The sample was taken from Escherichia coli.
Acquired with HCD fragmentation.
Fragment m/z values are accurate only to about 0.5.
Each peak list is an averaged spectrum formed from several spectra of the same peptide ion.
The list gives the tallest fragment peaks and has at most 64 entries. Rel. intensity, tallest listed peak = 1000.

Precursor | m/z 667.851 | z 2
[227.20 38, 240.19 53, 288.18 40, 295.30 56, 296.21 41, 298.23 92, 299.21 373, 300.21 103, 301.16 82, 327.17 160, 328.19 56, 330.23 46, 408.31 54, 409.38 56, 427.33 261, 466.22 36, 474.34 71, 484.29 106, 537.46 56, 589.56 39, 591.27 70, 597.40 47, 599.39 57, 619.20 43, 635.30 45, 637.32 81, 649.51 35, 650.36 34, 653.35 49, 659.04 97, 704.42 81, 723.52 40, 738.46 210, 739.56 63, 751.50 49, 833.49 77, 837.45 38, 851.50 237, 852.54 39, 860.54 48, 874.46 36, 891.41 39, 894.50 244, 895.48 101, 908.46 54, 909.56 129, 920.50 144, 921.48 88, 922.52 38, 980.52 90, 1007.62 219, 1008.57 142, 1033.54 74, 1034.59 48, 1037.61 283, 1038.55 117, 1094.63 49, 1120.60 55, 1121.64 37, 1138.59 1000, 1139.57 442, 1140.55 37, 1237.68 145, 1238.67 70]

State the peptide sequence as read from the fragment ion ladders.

The neutral mass of the precursor (m/z 667.851, 2+) is 1333.687 Da.

y-ion series, C-terminus onward, starting at 19.018 (water plus a proton):
y(n) 474.34: +455.32 = an unresolved gap
y(n) 637.32: +162.98 = Y
y(n) 738.46: +101.14 = T
y(n) 851.50: +113.04 = L/I
y(n) 980.52: +129.02 = E
y(n) 1037.61: +57.09 = G
y(n) 1138.59: +100.98 = T
y(n) 1237.68: +99.09 = V
MH+ - last y ion: 97.01 = P

b series, read from the N-terminus, starting from a proton (1.007):
b(n) 298.23: +297.22 = an unresolved gap
b(n) 484.29: +186.06 = a mass that would fit W, or A + D, or E + G, or S + V
b(n) 597.40: +113.11 = L/I

The steps fix PVTGELTY[gap 455.32], where a mass stands for residues that they leave open. Read L as L or I.

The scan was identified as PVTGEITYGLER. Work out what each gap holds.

GLER weighs 455.249, for the gap of 455.32.
The whole peptide comes to 1333.688 Da, against 1333.687 measured.

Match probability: 0.99
Identified fragments: 1138.59 [y10] | 1139.57 [y10 M+1] | 1037.61 [y9] | 851.50 [y7] | 738.46 [y6] | 327.17 [a4] | 1237.68 [y11] | 1038.55 [y9 M+1] | 484.29 [b5] | 659.04 [prec-H2O++] | 298.23 [b3] | 980.52 [y8] | 637.32 [y5] | 474.34 [y4] | 1238.67 [y11 M+1] | 739.56 [y6 M+1] | 1120.60 [y10-H2O] | 597.40 [b6] | 852.54 [y7 M+1] | 466.22 [b5-H2O]